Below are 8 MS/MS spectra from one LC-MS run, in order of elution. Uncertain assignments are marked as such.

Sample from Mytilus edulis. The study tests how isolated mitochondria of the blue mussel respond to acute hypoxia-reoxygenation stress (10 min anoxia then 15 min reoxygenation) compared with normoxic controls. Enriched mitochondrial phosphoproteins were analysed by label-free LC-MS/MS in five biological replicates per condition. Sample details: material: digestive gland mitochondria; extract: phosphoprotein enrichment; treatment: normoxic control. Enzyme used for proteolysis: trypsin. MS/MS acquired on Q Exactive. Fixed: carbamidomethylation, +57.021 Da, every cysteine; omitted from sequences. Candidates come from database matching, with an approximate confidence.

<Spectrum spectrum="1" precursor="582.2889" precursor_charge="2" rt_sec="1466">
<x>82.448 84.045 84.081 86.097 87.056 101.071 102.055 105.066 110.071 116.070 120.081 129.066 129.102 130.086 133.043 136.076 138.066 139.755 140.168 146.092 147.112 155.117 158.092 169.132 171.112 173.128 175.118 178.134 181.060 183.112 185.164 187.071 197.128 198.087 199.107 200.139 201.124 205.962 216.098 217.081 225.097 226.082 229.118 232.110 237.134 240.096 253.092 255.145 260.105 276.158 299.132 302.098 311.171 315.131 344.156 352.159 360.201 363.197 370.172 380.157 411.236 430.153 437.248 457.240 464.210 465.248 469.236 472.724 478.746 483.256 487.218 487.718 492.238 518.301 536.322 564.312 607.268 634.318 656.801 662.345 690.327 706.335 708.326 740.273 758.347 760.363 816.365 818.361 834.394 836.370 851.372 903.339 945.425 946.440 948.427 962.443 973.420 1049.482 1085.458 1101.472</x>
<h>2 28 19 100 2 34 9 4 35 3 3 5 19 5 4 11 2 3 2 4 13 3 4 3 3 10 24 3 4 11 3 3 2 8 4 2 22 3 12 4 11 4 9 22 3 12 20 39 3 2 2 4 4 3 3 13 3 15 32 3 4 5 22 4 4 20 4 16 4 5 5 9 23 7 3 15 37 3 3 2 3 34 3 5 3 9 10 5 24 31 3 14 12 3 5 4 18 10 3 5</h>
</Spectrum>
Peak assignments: y1 +R = 175.118 | y3 +ST = 363.197 | y4 +E = 492.238 | y5 +D = 607.268 | y6 +V = 706.335 | y7 +Q = 834.394 | y8 +Q = 962.443 | y9 +S = 1049.482 | b2 +LS = 201.124 | b4 +QQ = 457.240 | y1-NH3 = 158.092 | y8-NH3 = 945.425 | y8-H2O++ = 472.724 | b2-H2O = 183.112 | b3-H2O = 311.171 | a2 = 173.128 | int(SQQ) = 344.156 | imm E-H2O = 84.045 | imm L/I = 86.097 | imm Q = 101.071 | imm E = 102.055
Sequences that fit:
  LSQQVDESTR isolated at M+1 99%
Share of listed intensity explained: 41% | Protein match: ABCC4 (MEDL_68460, A0A8S3VP58)

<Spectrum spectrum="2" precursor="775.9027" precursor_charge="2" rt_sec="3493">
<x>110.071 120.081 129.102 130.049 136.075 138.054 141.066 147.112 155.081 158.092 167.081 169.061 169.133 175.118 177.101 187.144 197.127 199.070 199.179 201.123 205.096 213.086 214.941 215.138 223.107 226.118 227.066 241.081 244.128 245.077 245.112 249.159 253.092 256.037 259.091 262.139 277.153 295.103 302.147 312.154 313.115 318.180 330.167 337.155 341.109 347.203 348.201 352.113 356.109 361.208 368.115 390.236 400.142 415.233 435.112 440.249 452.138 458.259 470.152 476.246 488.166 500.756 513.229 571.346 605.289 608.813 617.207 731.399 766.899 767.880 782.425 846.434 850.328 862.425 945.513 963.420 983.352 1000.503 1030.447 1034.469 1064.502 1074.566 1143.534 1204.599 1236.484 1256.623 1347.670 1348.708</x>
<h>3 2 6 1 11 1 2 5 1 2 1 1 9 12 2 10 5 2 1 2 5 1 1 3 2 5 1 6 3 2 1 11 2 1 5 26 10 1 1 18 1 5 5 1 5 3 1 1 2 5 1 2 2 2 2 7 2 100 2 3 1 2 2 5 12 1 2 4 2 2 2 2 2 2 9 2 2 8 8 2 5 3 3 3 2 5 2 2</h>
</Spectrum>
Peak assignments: y1 +R = 175.118 | y3 +TA = 347.203 | y4 +E = 476.246 | y5 +E = 605.289 | b2 +YL = 277.153 | b3 +L = 390.236 | b8 = 945.513 | b9 +E = 1074.566 | y1-NH3 = 158.092 | y9-NH3 = 1030.447 | y10-NH3 = 1143.534 | y11-NH3 = 1256.623 | a2 = 249.159 | imm Y = 136.075
Sequences that fit:
  YLLINRGDEETAR isolated at M+1 99%
Share of listed intensity explained: 22% | Protein match: SLC2A1 (MEDL_19774, A0A8S3RGE2)

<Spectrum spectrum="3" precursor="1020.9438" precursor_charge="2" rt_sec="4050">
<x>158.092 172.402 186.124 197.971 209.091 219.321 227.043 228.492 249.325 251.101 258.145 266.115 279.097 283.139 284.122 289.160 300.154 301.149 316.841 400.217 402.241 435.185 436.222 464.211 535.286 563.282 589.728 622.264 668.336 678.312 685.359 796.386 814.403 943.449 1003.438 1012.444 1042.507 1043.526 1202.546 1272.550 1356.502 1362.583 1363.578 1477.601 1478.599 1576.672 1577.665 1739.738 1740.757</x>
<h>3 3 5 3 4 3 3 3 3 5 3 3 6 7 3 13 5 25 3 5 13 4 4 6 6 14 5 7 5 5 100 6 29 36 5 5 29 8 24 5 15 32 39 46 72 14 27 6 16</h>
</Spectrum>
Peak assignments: y3 +GGR = 289.160 | y4 +L = 402.241 | y7 +PGE = 685.359 | y8 +E = 814.403 | y9 +E = 943.449 | y10 +V = 1042.507 | y11 +C = 1202.546 | y12 +C = 1362.583 | y13 +D = 1477.601 | y14 +V = 1576.672 | y15 +Y = 1739.738 | b2 +GK = 186.124 | b3 +D = 301.149 | b4 +Y = 464.211 | b5 +V = 563.282 | b6 +D = 678.312 | y1-NH3 = 158.092 | y7-NH3 = 668.336 | y8-H2O = 796.386 | b3-H2O = 283.139 | b3-NH3 = 284.122 | a5 = 535.286 | int(DY-CO) = 251.101 | int(DY) = 279.097 | int(GEL) = 300.154 | y12 isotope = 1363.578 | y13 isotope = 1478.599 | y14 isotope = 1577.665 | y15 isotope = 1740.757
Sequences that fit:
  GKDYVDCCVEEPGELGGR isolated at M+1 99%
Share of listed intensity explained: 86% | Protein match: Pyruvate kinase (MEDL_68275, A0A8S3VRA1)

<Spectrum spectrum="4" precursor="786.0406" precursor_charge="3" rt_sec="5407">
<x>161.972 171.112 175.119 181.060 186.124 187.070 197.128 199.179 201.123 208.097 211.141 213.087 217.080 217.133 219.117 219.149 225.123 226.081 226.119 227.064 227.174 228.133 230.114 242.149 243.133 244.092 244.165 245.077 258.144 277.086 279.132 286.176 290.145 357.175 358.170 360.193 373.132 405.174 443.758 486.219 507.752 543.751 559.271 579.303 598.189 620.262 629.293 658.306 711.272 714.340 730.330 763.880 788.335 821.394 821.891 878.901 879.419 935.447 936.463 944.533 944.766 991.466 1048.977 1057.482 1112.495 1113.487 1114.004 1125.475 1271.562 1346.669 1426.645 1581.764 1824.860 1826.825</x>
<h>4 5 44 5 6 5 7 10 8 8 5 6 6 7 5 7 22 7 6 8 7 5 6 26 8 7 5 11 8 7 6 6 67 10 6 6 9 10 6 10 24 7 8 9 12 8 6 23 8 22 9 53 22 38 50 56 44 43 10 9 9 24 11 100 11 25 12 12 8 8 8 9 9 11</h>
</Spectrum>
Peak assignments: y1 +R = 175.119 | y2 +D = 290.145 | y3 +D = 405.174 | y6 +PEV = 730.330 | y8++ +RQ = 507.752 | y10++ +QD = 629.293 | y13++ +VIG = 763.880 | y14++ +D = 821.394 | y15++ +D = 878.901 | y16++ +I = 935.447 | y18++ +DE = 1057.482 | b2 +IQ = 242.149 | b3 +D = 357.175 | b4 +E = 486.219 | y9-NH3 = 1112.495 | y17-NH3++ = 991.466 | y18-NH3++ = 1048.977 | b2-NH3 = 225.123 | int(IG) = 171.112 | int(DE-CO) = 217.080 | int(QP) = 226.119 | int(DE-H2O) = 227.064 | int(EI) = 243.133 | int(QD) = 244.092 | int(DE) = 245.077 | int(QDE) = 373.132 | y14++ isotope = 821.891
Sequences that fit:
  IQDEIDDVIGQDRQPEVDDR isolated at M+1 99%
Share of listed intensity explained: 60% | Protein match: CYP17A (MEDL_50300, A0A8S3TW66)

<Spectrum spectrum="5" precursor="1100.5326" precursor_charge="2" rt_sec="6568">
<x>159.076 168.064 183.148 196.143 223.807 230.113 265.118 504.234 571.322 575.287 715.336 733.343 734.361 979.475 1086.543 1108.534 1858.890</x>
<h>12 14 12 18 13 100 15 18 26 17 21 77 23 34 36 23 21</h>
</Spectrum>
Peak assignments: y4 = 504.234 | y6 +TQ = 733.343 | y8 +FV = 979.475 | b2 +TQ = 230.113 | b7 = 715.336 | y12-NH3++ = 734.361 | int(TY) = 265.118
Sequences that fit:
  TQLGEGETYLQFVTQQDNK isolated at M+1 85%
  something else 15%
Share of listed intensity explained: 60%

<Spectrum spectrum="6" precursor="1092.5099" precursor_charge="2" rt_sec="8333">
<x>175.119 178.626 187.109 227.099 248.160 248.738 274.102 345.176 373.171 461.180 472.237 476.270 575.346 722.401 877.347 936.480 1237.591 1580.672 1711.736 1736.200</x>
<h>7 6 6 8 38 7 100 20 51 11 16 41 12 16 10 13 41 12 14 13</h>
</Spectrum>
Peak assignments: y2 +TK = 248.160 | y4 +LD = 476.270 | y6 +FV = 722.401 | y11 = 1237.591 | b3 +TGD = 274.102 | b4 +V = 373.171 | b5 +V = 472.237 | y3-H2O = 345.176
Sequences that fit:
  TGDVVMDDLGEDDVFVLDTK isolated at M+1 90%
Share of listed intensity explained: 73% | Protein match: Actin-modulator (MEDL_13851, A0A8S3QXW2)

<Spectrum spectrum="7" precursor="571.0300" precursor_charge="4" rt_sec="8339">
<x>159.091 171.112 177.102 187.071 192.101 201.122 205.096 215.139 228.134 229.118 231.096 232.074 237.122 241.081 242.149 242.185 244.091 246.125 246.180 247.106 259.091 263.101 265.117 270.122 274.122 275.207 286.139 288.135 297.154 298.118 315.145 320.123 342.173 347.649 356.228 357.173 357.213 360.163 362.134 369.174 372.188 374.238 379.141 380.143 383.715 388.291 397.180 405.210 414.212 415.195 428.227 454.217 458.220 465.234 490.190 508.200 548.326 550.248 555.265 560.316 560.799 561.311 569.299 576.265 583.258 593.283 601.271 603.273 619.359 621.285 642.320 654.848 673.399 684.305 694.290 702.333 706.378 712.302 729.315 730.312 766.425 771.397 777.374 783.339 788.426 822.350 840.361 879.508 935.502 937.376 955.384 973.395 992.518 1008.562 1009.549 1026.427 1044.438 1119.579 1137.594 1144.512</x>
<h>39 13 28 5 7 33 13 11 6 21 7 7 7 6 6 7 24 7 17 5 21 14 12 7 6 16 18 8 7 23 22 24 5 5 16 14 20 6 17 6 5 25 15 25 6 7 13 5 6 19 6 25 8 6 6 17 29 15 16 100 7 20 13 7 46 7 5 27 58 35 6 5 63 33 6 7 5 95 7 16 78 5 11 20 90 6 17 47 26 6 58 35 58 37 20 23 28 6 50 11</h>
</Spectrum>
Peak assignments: y2 +KK = 275.207 | y3 +L = 388.291 | y4 +C = 548.326 | y5 +A = 619.359 | y6 +F = 766.425 | y6++ = 383.715 | y7 +L = 879.508 | y8 +E = 1008.562 | y9 +E = 1137.594 | y9++ = 569.299 | b4 = 601.271 | b5 +E = 730.312 | b8 +AGD = 973.395 | b9 +A = 1044.438 | y9-H2O = 1119.579 | b2-H2O = 298.118 | b3-H2O = 454.217 | b4-H2O = 583.258 | b5-H2O = 712.302 | b6-H2O = 783.339 | b7-H2O = 840.361 | b8-H2O = 955.384 | b9-H2O = 1026.427 | a2 = 288.135 | int(AGD) = 244.091 | int(DAV) = 286.139 | int(FAC) = 379.141 | int(REE-H2O) = 397.180 | int(REE) = 415.195 | imm W = 159.091
Sequences that fit:
  EWREEAGDAVEELFACLKK isolated at M+1 99%
Share of listed intensity explained: 44%

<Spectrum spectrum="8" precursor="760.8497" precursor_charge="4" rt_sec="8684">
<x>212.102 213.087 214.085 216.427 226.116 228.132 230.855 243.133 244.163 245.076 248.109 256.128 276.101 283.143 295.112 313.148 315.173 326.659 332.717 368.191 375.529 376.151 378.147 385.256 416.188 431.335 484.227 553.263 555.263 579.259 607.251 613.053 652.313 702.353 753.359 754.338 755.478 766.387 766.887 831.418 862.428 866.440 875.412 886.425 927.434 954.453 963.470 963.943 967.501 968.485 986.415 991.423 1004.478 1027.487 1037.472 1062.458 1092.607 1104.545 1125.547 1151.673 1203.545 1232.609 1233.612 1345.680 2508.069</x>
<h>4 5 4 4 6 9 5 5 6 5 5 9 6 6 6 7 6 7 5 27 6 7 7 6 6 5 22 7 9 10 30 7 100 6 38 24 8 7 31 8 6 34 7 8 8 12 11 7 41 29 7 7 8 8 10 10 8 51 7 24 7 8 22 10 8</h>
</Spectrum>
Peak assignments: y4 = 484.227 | y5 +A = 555.263 | y6 +P = 652.313 | y6++ = 326.659 | y7 +T = 753.359 | y8 +L = 866.440 | y9 +T = 967.501 | y10 +H = 1104.545 | y11 +Q = 1232.609 | y12 +L = 1345.680 | y13++ +W = 766.387 | y16-NH3++ = 954.453 | int(PAG) = 226.116 | int(PAS) = 256.128 | int(PASG) = 313.148 | y13++ isotope = 766.887 | y11 isotope = 1233.612
Sequences that fit:
  DVPASGM(+15.99)YFMTYEWLQHTLTPAGHDR isolated at M+1 45%
  DVPASGMYFM(+15.99)TYEWLQHTLTPAGHDR isolated at M+1 45%
The peaks do not settle the modification site.
Protein match: SLC25A20_29 (MEDL_25541, A0A8S3RPJ2)